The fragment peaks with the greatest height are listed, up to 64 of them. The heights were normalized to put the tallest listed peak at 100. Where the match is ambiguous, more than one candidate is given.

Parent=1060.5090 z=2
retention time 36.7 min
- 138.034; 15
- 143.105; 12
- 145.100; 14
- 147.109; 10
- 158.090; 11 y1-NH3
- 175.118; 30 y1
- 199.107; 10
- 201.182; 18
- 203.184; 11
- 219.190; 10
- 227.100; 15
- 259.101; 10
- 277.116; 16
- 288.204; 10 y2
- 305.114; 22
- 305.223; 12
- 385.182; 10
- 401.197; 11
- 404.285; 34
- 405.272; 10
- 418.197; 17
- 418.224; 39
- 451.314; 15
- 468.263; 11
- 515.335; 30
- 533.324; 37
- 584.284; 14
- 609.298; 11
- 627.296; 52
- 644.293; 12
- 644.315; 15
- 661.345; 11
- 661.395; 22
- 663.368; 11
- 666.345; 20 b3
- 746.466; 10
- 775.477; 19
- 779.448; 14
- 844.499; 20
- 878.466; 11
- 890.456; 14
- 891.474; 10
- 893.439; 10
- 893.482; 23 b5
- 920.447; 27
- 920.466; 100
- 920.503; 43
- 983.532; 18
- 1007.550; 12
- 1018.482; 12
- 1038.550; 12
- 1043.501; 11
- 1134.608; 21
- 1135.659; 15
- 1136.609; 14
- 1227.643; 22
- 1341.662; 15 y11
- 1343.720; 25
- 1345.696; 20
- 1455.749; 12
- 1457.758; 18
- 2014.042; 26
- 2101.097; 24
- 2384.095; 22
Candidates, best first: {"(+304.21)-TMEINPENPIMEELR": 0.90}
Modifications: an iTRAQ 8-plex tag on the N-terminus
Molecular formula: C83[13C]7H150N23[15N]O30S2
Calculated mass: 2119.0596 Da
Precursor error: -26.5 ppm
Bonds covered: 5 of 14
Measured neutral mass: 2119.003 Da
Order not fixed by the main ion series: T1-E3, P6-E13

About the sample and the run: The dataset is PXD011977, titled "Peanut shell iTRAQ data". The sample was obtained from Arachis hypogaea. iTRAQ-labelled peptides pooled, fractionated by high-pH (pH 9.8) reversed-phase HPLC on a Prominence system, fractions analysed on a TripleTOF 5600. Conditions of this sample: run type: fraction series; material: shell; extract: high-pH reversed-phase peptide fraction; itraq channels: mixed treatment conditions. The peptides result from digestion with trypsin. Instrument = TripleTOF 5600.